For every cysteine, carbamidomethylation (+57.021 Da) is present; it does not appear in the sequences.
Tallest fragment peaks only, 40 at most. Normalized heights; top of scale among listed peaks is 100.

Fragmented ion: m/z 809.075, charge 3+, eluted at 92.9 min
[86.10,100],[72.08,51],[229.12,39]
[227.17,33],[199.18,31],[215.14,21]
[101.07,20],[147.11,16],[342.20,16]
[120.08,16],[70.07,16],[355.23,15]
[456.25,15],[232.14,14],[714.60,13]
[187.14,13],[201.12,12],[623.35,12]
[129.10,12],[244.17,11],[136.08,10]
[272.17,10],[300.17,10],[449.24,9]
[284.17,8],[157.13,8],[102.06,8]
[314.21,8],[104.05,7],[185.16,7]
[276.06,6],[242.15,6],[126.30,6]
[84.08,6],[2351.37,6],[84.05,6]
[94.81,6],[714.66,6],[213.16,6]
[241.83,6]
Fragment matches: {"y1": 147.11, "y2": 284.17, "y5": 623.35, "b2": 227.17, "b3": 355.23, "y1-H2O": 129.10, "a2": 199.18, "internal IV-CO": 185.16, "internal DI-CO": 201.12, "internal IV": 213.16, "internal DI": 229.12, "internal LQ": 242.15, "internal CD": 276.06, "immonium P": 70.07, "immonium V": 72.08, "immonium E-H2O": 84.05, "immonium K-NH3": 84.08, "immonium L/I": 86.10, "immonium Q": 101.07, "immonium E": 102.06, "immonium M": 104.05}
Sequences that fit: {"ILQSEEAKDIVCDIGMPLEHK": "highly likely"}
PTMs: only the fixed ones | Calculated mass: 2424.2029 Da | Share of listed intensity explained: 67% | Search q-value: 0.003 | Protein: Glutamine-dependent NAD(+) synthetase (CNAG_01912, J9VV24) | Protein positions: 72-92 | Organism: Cryptococcus neoformans

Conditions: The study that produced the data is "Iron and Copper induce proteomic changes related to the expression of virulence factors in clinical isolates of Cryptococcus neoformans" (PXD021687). Organism(s): Cryptococcus neoformans VNI. Cells were broken by bead beating in lysis buffer and the cytoplasmic extract was cleaned on a concentrator gel. Proteins were reduced, alkylated and digested in-gel with trypsin. Label-free nanoLC-MS/MS was run on an EASY-nLC1000 with a Q Exactive HF. Sample details: strain: clinical isolate 2807 (VNI); material: cytoplasmic protein extract of yeast cells; medium: minimal medium. The peptides result from digestion with trypsin. These spectra were measured on Q Exactive HF.